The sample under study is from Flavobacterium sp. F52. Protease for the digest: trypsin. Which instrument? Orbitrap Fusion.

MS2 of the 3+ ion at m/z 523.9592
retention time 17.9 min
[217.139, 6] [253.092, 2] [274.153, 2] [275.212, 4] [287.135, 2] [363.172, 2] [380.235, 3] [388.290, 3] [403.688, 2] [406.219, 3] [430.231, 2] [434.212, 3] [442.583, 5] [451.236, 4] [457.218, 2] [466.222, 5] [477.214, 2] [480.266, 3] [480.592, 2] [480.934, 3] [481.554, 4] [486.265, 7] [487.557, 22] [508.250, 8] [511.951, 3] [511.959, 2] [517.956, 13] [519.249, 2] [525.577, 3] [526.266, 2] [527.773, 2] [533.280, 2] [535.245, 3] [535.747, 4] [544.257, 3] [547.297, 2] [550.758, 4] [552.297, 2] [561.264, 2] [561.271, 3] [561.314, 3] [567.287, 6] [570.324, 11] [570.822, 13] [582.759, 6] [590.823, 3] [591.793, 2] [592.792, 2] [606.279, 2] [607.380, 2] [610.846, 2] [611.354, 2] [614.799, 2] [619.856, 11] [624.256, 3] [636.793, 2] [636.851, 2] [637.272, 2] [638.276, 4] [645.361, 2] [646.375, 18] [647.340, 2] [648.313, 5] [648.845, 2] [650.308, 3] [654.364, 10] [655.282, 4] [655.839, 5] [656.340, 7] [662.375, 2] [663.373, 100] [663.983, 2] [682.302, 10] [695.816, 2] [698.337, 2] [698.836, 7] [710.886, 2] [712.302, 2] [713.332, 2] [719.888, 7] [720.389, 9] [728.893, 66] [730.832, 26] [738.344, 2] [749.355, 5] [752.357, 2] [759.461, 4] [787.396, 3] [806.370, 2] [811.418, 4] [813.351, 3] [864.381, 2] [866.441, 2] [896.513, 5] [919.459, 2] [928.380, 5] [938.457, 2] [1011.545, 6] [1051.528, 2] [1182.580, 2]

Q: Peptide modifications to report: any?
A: No.

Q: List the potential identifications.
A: IMSVKDHIEEIKK
Estimated confidence: 99%

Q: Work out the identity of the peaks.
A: y11^2+ (663.37) | y12^2+ (728.89) | y5 (646.38) | y9^2+ isotope (570.82) | precursor-18^3+ (517.96) | y10^2+ (619.86) | y9^2+ (570.32) | y11-18^2+ (654.36) | y12-18^2+ isotope (720.39) | y12-18^2+ (719.89) | b6-18 (656.34) | y12^3+ (486.27) | y8 (1011.55) | a2 (217.14) | y11^3+ (442.58) | y7 (896.51) | y6 (759.46) | b7 (811.42) | y6^2+ (380.24) | y9-18^2+ (561.31) | y3 (388.29) | internal SVKD (430.23) | internal DH (253.09) | b10^2+ (591.79) | b10 (1182.58) | y10-18^2+ (610.85)